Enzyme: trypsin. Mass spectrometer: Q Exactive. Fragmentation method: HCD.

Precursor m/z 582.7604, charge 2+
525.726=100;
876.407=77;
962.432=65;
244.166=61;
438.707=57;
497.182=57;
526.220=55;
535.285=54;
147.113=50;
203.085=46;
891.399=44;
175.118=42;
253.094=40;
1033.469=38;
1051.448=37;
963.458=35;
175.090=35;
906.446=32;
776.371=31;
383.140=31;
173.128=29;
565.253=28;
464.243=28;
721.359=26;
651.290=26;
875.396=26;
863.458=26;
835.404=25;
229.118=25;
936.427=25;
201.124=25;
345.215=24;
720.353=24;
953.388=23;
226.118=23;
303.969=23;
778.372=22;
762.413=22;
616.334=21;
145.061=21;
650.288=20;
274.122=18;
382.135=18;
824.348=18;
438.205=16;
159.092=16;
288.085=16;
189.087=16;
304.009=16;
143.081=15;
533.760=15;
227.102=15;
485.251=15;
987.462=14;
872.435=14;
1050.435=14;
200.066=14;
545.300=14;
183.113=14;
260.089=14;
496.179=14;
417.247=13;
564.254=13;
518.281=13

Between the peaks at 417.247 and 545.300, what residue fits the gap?
Difference 128.053, in line with glutamine (Q) (residue mass 128.059).

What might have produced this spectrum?
  MAADC[Carbamidomethyl]AQELR [99%]

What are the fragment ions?
a2 (175.090); y1 (175.118); b2 (203.085); b3 (274.122); y3 (417.247); y4 (545.300); y5 (616.334); y6 (776.371); y7 (891.399); y8 (962.432); y9 (1033.469)

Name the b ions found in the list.
b2 and b3.

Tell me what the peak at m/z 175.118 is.
m/z 175.118 represents y1, namely the last residue (R), charge 1+.

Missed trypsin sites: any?
It has none.

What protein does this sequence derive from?
Dehydrogenase/reductase (SDR family) member 1 (DHRS1, Q2KIS4), residues 173 to 182.